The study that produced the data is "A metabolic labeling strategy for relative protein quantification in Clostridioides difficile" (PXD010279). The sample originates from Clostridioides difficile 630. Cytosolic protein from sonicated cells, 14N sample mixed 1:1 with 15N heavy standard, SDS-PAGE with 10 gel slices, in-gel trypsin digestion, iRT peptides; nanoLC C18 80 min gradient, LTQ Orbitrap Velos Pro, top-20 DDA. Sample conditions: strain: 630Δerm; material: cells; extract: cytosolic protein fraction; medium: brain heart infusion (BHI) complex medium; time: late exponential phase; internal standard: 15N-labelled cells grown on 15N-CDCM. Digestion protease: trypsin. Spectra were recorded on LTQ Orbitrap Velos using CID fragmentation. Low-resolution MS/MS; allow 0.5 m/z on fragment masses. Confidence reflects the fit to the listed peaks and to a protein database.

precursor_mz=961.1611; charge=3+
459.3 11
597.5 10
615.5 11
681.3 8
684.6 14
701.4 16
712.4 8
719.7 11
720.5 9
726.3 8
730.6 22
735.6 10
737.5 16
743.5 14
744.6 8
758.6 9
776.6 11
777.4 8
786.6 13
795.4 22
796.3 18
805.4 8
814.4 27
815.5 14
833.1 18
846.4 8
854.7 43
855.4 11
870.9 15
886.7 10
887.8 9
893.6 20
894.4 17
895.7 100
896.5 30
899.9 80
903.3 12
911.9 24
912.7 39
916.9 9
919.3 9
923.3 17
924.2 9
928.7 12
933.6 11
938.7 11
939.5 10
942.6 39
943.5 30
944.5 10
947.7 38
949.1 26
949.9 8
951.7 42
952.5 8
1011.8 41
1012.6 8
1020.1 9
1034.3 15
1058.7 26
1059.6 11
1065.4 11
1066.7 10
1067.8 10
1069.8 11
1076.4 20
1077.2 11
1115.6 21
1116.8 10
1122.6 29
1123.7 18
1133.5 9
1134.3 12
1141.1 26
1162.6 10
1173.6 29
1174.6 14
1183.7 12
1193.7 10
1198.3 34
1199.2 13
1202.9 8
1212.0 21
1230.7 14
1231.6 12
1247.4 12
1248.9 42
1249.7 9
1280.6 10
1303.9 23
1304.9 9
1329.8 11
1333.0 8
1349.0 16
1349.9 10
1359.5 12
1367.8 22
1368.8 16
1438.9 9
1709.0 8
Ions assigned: 459.3 y5, 597.5 y7-H2O or y13++, 615.5 y7, 684.6 y15++, 712.4 b7-H2O, 743.5 y8, 744.6 y8 isotope, 776.6 y17++, 854.7 y19++, 933.6 y10-H2O, 947.7 y21++, 951.7 y10, 952.5 y10 isotope, 1011.8 y22++, 1034.3 b21++, 1058.7 b10, 1059.6 b10 isotope, 1069.8 b22++, 1076.4 y23++, 1122.6 y12, 1123.7 y12 isotope, 1173.6 b11, 1174.6 b11 isotope, 1193.7 y13, 1198.3 y25++, 1202.9 b25-H2O++, 1212.0 b25++, 1230.7 b12, 1231.6 b12 isotope, 1247.4 b26++, 1248.9 y26++, 1280.6 y14, 1303.9 b27++, 1329.8 b13, 1349.0 y28++, 1367.8 y15 or b29++, 1438.9 y16
Interpretation: IASLTDEEKAN(deam)GVIASSAGNHAQGVALGAK isolated at M+1
ID confidence: fairly confident, 90%
Modified residues: deamidation on N11; Elemental formula: C121H202N36O45; Monoisotopic mass: 2879.4625 Da; Protein match: L-threonine dehydratase catabolic TdcB (tdcB, Q182J9); Protein positions: 61-90; Species: Clostridioides difficile; Observed mass: 2880.461 Da (M+1 peak); Residues whose order the peaks leave open: I1-A2, S3-L4, D6-E7, G19-N20, G24-V25, G28-K30